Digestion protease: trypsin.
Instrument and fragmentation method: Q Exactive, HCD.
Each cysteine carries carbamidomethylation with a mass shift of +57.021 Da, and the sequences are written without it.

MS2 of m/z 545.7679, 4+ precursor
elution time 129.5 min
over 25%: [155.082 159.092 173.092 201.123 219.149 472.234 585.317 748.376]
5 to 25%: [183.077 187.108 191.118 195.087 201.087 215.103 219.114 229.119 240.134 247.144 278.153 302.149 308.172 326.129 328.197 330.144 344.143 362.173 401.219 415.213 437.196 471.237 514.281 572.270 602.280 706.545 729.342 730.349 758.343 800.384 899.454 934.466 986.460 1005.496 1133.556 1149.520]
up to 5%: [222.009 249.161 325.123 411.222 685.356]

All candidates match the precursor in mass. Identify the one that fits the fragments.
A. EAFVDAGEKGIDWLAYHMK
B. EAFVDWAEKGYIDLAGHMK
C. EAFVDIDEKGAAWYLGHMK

C
Per candidate, the matched b and y ions number 3 for A, 4 for B and 9 for C.

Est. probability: 0.99
Fragment assignments:
* 159.092 = immonium W
* 173.092 = a2
* 183.077 = b2-H2O
* 187.108 = int VD-CO
* 191.118 = int AF-CO
* 195.087 = int GH
* 201.087 = b2
* 201.123 = int DI-CO
* 215.103 = int VD
* 219.114 = int AF
* 219.149 = int FV-CO
* 229.119 = int DI
* 247.144 = int FV
* 278.153 = y2
* 308.172 = int LGH
* 326.129 = int GHM
* 328.197 = int KGAA
* 330.144 = b3-H2O
* 344.143 = int DID
* 362.173 = int FVD
* 415.213 = y3
* 471.237 = int YLGH
* 472.234 = y4
* 585.317 = y5
* 748.376 = y6
* 934.466 = y7
* 1005.496 = y8
* 1133.556 = y10